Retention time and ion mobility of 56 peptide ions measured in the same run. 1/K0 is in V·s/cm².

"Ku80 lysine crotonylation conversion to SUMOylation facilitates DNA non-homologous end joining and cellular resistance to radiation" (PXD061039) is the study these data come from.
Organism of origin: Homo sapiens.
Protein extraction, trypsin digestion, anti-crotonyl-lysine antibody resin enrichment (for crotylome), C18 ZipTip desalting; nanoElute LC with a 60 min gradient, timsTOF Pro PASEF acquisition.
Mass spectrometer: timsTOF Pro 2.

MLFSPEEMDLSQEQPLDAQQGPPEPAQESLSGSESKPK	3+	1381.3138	61.4	1.168
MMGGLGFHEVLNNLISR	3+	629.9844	66.6	0.852
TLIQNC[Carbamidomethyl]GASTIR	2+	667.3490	17.3	0.964
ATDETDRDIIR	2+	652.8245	7.9	0.960
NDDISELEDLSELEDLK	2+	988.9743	75.7	1.180
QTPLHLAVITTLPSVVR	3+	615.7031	62.8	0.866
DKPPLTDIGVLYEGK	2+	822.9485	48.3	1.082
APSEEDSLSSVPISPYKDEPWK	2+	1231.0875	48.5	1.334
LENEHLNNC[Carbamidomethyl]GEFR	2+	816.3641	10.8	1.048
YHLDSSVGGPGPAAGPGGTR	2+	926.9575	16.9	1.106
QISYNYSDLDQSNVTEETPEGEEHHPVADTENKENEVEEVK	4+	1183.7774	33.9	1.024
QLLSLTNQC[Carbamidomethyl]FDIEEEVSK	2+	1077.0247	64.8	1.223
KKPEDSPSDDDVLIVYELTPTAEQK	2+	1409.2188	52.7	1.348
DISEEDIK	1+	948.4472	10.4	1.092
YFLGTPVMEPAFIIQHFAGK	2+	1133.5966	81.8	1.310
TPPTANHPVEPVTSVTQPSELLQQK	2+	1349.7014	38.8	1.338
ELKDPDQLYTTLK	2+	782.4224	33.0	1.062
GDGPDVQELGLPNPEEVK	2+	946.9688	51.4	1.123
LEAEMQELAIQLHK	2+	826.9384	43.9	1.160
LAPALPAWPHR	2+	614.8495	36.5	0.937
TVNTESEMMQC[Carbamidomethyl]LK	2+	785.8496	30.1	1.041
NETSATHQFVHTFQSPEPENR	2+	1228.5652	20.5	1.249
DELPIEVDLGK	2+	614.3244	54.3	0.919
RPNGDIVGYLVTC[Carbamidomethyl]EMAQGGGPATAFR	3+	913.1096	67.3	1.015
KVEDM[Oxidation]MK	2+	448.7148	3.5	0.804
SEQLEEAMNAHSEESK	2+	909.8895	10.9	1.128
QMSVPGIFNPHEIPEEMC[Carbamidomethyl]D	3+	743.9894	66.8	0.923
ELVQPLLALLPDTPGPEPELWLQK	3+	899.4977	88.2	1.011
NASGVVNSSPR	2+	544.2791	4.9	0.883
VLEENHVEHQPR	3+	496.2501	5.0	0.799
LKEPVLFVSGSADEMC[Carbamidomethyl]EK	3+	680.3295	41.1	0.887
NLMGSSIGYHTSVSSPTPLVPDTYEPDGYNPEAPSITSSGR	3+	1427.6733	62.0	1.157
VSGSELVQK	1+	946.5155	7.4	1.139
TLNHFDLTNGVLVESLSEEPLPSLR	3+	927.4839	77.7	0.995
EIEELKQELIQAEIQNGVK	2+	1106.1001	52.6	1.266
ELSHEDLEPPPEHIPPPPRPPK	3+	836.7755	28.1	0.969
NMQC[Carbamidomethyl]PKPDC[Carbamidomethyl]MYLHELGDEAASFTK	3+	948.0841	51.6	1.036
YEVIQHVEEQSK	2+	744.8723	12.4	1.031
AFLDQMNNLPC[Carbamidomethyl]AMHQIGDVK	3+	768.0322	61.2	0.996
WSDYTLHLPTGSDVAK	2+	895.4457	43.3	1.132
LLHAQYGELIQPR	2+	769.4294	29.8	1.074
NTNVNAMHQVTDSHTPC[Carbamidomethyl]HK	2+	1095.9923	6.2	1.225
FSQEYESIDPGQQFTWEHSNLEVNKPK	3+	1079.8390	46.2	1.087
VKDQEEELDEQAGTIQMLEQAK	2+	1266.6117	45.1	1.310
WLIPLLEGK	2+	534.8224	74.4	0.849
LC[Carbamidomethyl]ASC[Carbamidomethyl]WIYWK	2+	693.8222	55.2	0.986
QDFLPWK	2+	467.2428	44.2	0.820
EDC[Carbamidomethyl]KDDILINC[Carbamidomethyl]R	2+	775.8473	17.8	1.040
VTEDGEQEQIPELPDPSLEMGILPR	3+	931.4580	78.2	0.992
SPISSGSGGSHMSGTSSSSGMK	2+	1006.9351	6.3	1.209
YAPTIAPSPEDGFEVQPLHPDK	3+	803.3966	48.9	1.020
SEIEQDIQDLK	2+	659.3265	33.8	0.940
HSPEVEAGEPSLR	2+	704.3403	10.9	0.971
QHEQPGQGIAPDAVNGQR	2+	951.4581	9.8	1.112
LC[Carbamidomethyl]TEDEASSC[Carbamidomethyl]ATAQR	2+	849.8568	7.7	1.040
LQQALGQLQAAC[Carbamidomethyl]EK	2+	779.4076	24.3	1.057